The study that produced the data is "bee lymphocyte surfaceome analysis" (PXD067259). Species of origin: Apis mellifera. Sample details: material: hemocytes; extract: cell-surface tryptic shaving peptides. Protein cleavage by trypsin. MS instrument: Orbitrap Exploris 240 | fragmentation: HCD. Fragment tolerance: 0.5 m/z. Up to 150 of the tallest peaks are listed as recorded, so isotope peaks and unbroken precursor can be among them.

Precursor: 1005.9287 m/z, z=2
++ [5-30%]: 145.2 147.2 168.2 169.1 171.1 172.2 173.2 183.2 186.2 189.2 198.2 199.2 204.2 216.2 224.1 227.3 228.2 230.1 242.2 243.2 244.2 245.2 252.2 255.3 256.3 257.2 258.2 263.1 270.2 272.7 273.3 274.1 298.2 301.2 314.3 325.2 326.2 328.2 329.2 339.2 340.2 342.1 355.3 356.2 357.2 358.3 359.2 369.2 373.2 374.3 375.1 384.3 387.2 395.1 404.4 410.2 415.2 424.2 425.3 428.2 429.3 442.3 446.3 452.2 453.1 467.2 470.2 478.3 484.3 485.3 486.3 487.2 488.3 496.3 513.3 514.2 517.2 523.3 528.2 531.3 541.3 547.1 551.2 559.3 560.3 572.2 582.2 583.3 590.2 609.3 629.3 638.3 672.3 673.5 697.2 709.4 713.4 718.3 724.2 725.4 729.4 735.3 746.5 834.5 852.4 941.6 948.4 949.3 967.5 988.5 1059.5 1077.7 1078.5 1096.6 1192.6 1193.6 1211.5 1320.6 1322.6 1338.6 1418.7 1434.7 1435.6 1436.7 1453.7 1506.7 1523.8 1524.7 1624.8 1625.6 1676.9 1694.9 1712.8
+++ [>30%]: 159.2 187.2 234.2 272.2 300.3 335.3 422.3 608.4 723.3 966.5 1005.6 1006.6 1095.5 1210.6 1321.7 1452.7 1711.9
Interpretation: IWSTANQDENEDGESTSK, probability 0.99
PTMs: none; Molecular formula: C81H123N23O37; Precursor mass error: -1.1 ppm; Share of listed intensity explained: 55%; Cleavages seen: 16 of 17; Species: Apis mellifera; Order not fixed by the main ion series: I1-W2
Peaks accounted for: 272.2: a2+, 608.4: y6+, 300.3: b2+, 422.3: y4+, 1210.6: y11+, 159.2: W immonium, 966.5: y9+, 723.3: y7+, 1095.5: y10+, 1452.7: y13+, 1711.9: y16+, 234.2: y2+, 335.3: y3+, 1712.8: y16+ isotope, 1211.5: y11+ isotope, 852.4: y8+, 470.2: b4-H2O+, 1523.8: y14+, 369.2: b3-H2O+, 1453.7: y13+ isotope, 1096.6: y10+ isotope, 387.2: b3+, 609.3: y6+ isotope, 1524.7: y14+ isotope, 147.2: y1+, 541.3: b5-H2O+, 834.5: y8-H2O+, 1435.6: y13-NH3+, 1624.8: y15+, 551.2: y5+, 724.2: y7+ isotope, 1338.6: y12+, 359.2: a3+, 967.5: y9+ isotope, 216.2: y2-H2O+, 559.3: b5+, 1320.6: y12-H2O+, 948.4: y9-H2O+, 531.3: a5+, 488.3: b4+, 1192.6: y11-H2O+, 1506.7: y14-NH3+, 673.5: b6+, 1434.7: y13-H2O+, 1436.7: y13-NH3+ isotope, 1676.9: b15+, 1625.6: y15+ isotope, 404.4: y4-H2O+